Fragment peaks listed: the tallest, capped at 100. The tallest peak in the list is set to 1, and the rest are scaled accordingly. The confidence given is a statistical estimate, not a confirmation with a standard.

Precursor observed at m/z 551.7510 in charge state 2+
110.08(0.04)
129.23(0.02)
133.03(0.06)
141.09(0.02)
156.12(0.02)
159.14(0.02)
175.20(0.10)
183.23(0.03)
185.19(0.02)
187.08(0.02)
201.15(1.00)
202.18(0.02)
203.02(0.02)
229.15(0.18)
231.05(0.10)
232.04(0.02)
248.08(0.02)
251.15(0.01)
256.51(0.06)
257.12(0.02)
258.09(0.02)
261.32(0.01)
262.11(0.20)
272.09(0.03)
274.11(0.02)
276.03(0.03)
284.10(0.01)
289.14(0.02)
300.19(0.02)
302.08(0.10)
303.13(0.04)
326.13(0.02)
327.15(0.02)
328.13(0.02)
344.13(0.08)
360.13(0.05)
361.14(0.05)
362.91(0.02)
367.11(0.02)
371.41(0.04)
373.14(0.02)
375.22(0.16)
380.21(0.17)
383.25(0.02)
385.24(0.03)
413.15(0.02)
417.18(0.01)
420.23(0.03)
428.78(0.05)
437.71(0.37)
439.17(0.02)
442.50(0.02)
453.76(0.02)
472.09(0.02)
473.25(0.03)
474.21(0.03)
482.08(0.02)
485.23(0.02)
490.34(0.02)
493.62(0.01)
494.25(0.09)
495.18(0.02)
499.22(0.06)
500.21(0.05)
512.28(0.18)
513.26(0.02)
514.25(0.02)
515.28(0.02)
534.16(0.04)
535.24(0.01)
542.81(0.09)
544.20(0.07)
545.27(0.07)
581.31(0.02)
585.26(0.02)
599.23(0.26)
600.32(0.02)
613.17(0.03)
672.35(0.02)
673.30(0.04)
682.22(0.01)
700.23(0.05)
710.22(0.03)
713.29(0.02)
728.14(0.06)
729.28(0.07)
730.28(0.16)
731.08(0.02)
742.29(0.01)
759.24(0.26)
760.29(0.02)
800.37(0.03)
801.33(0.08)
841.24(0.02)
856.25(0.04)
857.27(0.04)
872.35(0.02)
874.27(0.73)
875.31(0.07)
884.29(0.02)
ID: DIDC[+57.0215]SHISR (confidence 0.99)
Calculated mass: 1101.4873 Da; Error: +0.1 ppm; Bond coverage: 7 of 8; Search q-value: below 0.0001; From protein: Virion structural protein (SPN3US_0138, G5DEN1); Location: 172-180; Residues the ladder does not order: D1-I2
Peaks accounted for: 110.08 immonium H | 175.20 y(1)+ | 201.15 a(2)+ | 229.15 b(2)+ | 262.11 y(2)+ | 326.13 b(3)-H2O+ | 344.13 b(3)+ | 375.22 y(3)+ | 380.21 y(6)++ | 437.71 y(7)++ | 494.25 y(8)++ or y(4)-H2O+ | 512.28 y(4)+ | 513.26 y(4)+ M+1 | 542.81 prec-H2O++ | 599.23 y(5)+ | 600.32 y(5)+ M+1 | 710.22 b(6)-H2O+ | 728.14 b(6)+ | 759.24 y(6)+ | 760.29 y(6)+ M+1 | 841.24 b(7)+ | 856.25 y(7)-H2O+ | 874.27 y(7)+ | 875.31 y(7)+ M+1

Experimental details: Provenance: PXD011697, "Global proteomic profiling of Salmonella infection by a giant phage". The sample under study is from Salmonella phage SPN3US. Conditions of this sample: material: cells; medium: M9CA medium with glucose. The peptides come from proteins digested with trypsin. Note that the instrument was Orbitrap Fusion Lumos. Expect fragment mass errors of up to 0.5 m/z.